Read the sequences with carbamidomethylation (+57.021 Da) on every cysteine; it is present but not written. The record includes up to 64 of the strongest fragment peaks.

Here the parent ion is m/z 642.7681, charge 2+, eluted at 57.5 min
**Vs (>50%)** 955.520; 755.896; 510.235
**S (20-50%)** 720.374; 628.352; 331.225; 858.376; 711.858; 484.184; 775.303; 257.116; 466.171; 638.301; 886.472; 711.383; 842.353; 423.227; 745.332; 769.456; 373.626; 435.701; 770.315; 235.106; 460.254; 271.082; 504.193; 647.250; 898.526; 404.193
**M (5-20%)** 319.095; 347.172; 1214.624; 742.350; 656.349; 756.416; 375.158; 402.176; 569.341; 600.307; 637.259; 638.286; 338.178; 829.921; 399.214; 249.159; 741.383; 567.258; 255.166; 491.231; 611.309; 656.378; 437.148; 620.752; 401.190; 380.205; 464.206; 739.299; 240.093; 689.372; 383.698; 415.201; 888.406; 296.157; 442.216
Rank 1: AYFQQYGCTF
Match confidence: 0.99
Not ruled out: none in contention
Molecular formula: C60H77N13O17S
Calculated monoisotopic mass: 1283.5281 Da
Explained intensity: 15%
Neutral mass: 1283.522 Da
Order not shown by the fragments: A1-Y2, F3-Q4, C8-F10
Ion assignments:
- b2, 235.106
- y4-H2O, 466.171
- y4, 484.184
- b4, 510.235
- b5, 638.286
- y5, 647.250
- y6, 775.303
- b7, 858.376

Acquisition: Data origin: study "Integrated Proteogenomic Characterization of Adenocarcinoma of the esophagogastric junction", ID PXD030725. Species of origin: Homo sapiens. Sample details: material: esophagogastric junction tissue. Cleaved with trypsin. The mass spectrometer used for acquisition was autoflex.